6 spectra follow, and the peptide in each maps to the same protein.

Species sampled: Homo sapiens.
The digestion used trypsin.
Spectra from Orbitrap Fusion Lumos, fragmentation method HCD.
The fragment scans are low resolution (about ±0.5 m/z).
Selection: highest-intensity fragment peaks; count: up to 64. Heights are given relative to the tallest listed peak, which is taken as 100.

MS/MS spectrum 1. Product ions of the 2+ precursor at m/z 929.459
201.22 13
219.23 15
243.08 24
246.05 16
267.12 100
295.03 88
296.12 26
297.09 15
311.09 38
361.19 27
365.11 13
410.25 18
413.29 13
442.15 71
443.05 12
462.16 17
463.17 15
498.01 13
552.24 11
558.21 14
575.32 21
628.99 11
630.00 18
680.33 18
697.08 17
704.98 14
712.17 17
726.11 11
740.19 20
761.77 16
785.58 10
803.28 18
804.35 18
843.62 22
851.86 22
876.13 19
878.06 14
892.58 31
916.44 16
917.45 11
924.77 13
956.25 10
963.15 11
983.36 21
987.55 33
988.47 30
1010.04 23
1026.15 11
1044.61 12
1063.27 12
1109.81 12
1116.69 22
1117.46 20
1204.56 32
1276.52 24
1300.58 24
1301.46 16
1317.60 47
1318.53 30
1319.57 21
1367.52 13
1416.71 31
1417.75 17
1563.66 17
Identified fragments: y2 +VK at 246.05, y3 +D at 361.19, y4 +T at 462.16, y5 +I at 575.32, y7 +LD at 803.28, y8 +I at 916.44, y9 +A at 987.55, y10 +E at 1116.69, y12 +NS at 1317.60, y13 +V at 1416.71, y14 +F at 1563.66, b2 +MY at 295.03, b3 +F at 442.15, a2 at 267.12, b3 iso1 at 443.05, y8 iso1 at 917.45, y12 iso1 at 1318.53, y13 iso1 at 1417.75
Interpretation: MYFVNSEAILDITDVK
Probability: 90%

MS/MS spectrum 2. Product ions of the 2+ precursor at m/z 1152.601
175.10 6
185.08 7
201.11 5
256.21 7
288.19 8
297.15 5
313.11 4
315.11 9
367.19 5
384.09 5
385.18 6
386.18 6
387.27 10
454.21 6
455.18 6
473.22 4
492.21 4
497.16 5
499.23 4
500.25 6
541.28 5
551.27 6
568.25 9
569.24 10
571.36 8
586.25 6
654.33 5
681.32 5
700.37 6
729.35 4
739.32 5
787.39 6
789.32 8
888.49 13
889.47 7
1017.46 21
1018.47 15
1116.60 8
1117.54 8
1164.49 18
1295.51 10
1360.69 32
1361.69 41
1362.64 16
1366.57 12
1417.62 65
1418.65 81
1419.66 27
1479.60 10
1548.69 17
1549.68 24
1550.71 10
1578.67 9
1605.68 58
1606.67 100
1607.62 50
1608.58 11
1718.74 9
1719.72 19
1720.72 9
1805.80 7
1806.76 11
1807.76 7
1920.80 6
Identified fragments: y1 +R at 175.10, y2 +I at 288.19, y3 +V at 387.27, y4 +L at 500.25, y5 +A at 571.36, y6 +E at 700.37, y7 +S at 787.39, y8 +T at 888.49, y9 +E at 1017.46, y10 +V at 1116.60, y12 +PF at 1360.69, y13 +G at 1417.62, y14 +M at 1548.69, y15 +G at 1605.68, y16 +I at 1718.74, y17 +S at 1805.80, b2 +IA at 185.08, b3 +A at 256.21, b4 +E at 385.18, b5 +N at 499.23, b6 +S at 586.25, b4-H2O at 367.19, b6-H2O at 568.25, b6-NH3 at 569.24, b7-H2O at 681.32, b8-NH3 at 739.32, y8 iso1 at 889.47, y9 iso1 at 1018.47
Interpretation: IAAENSIGMGPFVETSEALVIR
Probability: 99%

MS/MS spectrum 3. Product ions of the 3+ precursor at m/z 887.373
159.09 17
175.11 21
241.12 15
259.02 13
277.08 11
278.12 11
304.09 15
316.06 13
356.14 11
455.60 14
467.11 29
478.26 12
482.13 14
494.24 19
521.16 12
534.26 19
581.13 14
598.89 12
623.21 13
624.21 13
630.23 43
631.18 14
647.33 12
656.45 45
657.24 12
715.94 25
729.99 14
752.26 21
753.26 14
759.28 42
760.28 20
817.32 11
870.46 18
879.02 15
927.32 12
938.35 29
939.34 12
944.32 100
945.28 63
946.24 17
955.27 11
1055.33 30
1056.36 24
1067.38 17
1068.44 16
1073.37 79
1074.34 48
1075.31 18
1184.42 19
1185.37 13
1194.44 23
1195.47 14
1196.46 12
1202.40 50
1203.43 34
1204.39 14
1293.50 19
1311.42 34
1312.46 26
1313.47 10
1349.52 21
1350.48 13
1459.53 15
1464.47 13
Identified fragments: y1 +R at 175.11, y2 +E at 304.09, y3 +Y at 467.11, y4 +Y at 630.23, y5 +E at 759.28, y7 +GQ at 944.32, y8 +E at 1073.37, y9 +E at 1202.40, y10 +F at 1349.52, y11 +D at 1464.47, y14++ +WEE at 955.27, b4 at 494.24, b5 +E at 623.21, b6 +E at 752.26, b7 +W at 938.35, b8 +E at 1067.38, b8++ at 534.26, b9++ +E at 598.89, b10 +D at 1311.42, b10++ at 656.45, b11++ +F at 729.99, y7-NH3 at 927.32, y8-H2O at 1055.33, y9-H2O at 1184.42, b2-NH3 at 241.12, b10-H2O at 1293.50, b10-H2O++ at 647.33, immonium W at 159.09, y4 iso1 at 631.18, y5 iso1 at 760.28, b7 iso1 at 939.34, y7 iso1 at 945.28, y8 iso1 at 1074.34, y9 iso1 at 1203.43, b10 iso1 at 1312.46, y10 iso1 at 1350.48
Interpretation: KEVHEEWEEDFEEGQEYYER
Probability: 99%

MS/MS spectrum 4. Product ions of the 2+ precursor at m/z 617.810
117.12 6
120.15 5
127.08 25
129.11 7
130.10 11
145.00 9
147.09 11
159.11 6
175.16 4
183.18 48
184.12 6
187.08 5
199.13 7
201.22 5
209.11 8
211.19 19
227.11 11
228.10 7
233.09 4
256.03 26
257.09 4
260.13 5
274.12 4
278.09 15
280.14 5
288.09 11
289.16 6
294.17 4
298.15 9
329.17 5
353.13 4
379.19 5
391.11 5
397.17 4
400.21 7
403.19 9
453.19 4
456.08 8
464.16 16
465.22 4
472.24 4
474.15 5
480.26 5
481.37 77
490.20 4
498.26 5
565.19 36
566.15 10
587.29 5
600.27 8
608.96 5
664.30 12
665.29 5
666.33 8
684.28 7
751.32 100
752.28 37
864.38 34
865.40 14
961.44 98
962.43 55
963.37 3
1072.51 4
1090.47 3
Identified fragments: y1 +K at 147.09, y2 +M at 278.09, y3 +W at 464.16, y4 +T at 565.19, y5 +V at 664.30, y6 +S at 751.32, y7 +I at 864.38, y8 +P at 961.44, y8++ at 481.37, y9 +E at 1090.47, b2 +GS at 145.00, b3 +E at 274.12, y1-H2O at 129.11, y1-NH3 at 130.10, y2-H2O at 260.13, y9-H2O at 1072.51, b2-H2O at 127.08, b3-H2O at 256.03, b4-H2O at 353.13, a2 at 117.12, immonium W at 159.11, y3 iso1 at 465.22, y4 iso1 at 566.15, y5 iso1 at 665.29, y6 iso1 at 752.28, y7 iso1 at 865.40, y8 iso1 at 962.43
Interpretation: GSEPISVTWMK
Probability: 99%

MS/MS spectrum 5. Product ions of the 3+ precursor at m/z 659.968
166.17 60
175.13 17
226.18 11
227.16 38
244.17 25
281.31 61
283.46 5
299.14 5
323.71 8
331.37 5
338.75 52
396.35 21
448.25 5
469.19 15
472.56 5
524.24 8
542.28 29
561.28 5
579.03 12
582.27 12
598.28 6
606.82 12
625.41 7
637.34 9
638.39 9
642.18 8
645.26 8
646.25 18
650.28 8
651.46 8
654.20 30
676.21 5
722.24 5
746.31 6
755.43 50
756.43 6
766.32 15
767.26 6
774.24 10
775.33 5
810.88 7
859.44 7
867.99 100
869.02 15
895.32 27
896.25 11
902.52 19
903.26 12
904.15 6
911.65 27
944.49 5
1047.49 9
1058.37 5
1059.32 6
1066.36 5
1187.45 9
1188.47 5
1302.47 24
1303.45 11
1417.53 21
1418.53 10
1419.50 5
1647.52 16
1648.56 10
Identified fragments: y1 +R at 175.13, y2++ +R at 166.17, y4 +TE at 561.28, y4++ at 281.31, y5 +D at 676.21, y5++ at 338.75, y6++ +D at 396.35, y8++ +YE at 542.28, y9++ +E at 606.82, y12++ +PAE at 755.43, y14++ +PQ at 867.99, y14+++ at 579.03, b2 +SR at 244.17, b4 +PQ at 469.19, b5++ +P at 283.46, b6 +A at 637.34, b7 +E at 766.32, b8 +E at 895.32, b8++ at 448.25, b9 +Y at 1058.37, b10 +E at 1187.45, b11 +D at 1302.47, b12 +D at 1417.53, b14 +TE at 1647.52, b15++ +R at 902.52, y6-NH3 at 774.24, y7-NH3 at 903.26, y8-NH3 at 1066.36, y12-H2O++ at 746.31, prec-H2O+++ at 654.20, b7 iso1 at 767.26, y6-NH3 iso1 at 775.33, b8 iso1 at 896.25, y7-NH3 iso1 at 904.15, b10 iso1 at 1188.47, b11 iso1 at 1303.45, b12 iso1 at 1418.53, b14 iso1 at 1648.56
Interpretation: SRPQPAEEYEDDTERR
Probability: 99%

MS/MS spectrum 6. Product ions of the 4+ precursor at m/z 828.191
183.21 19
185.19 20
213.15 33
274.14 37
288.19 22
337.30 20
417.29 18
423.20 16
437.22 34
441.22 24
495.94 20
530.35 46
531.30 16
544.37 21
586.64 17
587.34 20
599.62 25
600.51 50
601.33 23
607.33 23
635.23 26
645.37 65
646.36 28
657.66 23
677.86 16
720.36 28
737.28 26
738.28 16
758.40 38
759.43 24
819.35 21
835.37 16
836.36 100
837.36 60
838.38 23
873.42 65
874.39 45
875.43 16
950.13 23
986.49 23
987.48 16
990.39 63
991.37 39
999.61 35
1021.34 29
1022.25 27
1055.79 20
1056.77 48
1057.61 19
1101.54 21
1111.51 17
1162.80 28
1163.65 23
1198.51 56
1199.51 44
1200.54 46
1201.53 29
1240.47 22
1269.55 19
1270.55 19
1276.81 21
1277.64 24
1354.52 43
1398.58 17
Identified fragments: y2 +LR at 288.19, y3 +E at 417.29, y4 +L at 530.35, y5 +D at 645.37, y6 +L at 758.40, y7 +D at 873.42, y7++ at 437.22, y8 +I at 986.49, y9 +D at 1101.54, y10 +P at 1198.51, y11 +A at 1269.55, y12 +E at 1398.58, y18++ at 1055.79, b8 at 737.28, b9 +V at 836.36, b11 +PG at 990.39, b11++ at 495.94, b12++ +P at 544.37, b13 +I at 1200.54, b20++ at 1021.34, b21++ +A at 1056.77, b23++ +PD at 1162.80, b25++ +ID at 1276.81, y4 iso1 at 531.30, y5 iso1 at 646.36, b8 iso1 at 738.28, y6 iso1 at 759.43, b9 iso1 at 837.36, y7 iso1 at 874.39, y8 iso1 at 987.48, b11 iso1 at 991.37, y10 iso1 at 1199.51, b13 iso1 at 1201.53, y11 iso1 at 1270.55
Interpretation: AGVGEHADVPGPIIVEEKLEAPDIDLDLELR
Probability: 90%

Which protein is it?
Titin (TTN, Q8WZ42).